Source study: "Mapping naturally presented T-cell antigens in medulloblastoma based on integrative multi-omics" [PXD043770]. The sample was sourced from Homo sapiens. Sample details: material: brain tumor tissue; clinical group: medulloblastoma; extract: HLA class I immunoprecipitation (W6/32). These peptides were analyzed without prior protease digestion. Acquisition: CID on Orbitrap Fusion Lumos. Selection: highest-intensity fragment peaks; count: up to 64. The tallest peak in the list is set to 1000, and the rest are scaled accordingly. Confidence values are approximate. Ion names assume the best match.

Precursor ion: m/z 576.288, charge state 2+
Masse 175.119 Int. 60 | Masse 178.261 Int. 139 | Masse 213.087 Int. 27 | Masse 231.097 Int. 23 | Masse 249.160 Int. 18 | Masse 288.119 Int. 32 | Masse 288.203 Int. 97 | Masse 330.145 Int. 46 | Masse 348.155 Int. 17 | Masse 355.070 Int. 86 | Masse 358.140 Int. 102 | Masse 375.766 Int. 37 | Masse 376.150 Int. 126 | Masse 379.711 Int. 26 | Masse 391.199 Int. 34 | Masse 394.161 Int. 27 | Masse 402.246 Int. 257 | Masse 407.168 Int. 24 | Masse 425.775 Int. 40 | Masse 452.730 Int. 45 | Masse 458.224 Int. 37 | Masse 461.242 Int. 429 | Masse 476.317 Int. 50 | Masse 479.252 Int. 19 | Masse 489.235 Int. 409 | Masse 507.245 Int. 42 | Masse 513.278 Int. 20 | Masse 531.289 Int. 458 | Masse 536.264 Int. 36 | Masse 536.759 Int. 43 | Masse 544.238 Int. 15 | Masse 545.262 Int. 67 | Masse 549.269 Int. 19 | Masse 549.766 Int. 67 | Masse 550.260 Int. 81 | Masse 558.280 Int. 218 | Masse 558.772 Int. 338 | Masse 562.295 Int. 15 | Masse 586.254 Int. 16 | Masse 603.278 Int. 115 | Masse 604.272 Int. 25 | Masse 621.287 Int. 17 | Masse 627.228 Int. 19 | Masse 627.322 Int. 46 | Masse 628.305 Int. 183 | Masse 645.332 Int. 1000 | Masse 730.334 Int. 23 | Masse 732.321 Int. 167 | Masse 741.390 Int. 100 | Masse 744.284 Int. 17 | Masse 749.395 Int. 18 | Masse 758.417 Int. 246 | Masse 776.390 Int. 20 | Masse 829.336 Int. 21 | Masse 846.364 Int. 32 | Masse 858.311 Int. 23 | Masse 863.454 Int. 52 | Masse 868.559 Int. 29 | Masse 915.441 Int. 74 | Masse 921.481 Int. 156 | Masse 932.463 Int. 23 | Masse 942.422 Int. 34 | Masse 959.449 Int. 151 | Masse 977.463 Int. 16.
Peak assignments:
y1: 175.119
y2: 288.203
y3: 402.246
y4: 531.289
y5: 645.332
y6: 758.417
y6 2+: 379.711
y7: 921.481
y7 2+: 461.242
b2: 231.097
b3: 394.161
b4: 507.245
b5: 621.287
b8: 977.463
y4-H2O: 513.278
y5-H2O: 627.322
y5-NH3: 628.305
y6-NH3: 741.390
y7-NH3 2+: 452.730
b2-H2O: 213.087
b3-H2O: 376.150
b4-H2O: 489.235
b5-H2O: 603.278
b6-H2O: 732.321
b7-H2O: 846.364
b8-H2O: 959.449
a4: 479.252
YLN internal: 391.199
Top candidate: ETYLNENLR, 99%
Elemental formula: C49H78N14O18
Theoretical neutral mass: 1150.5619 Da
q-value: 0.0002
Species: Homo sapiens
Order not fixed by the main ion series: E1-T2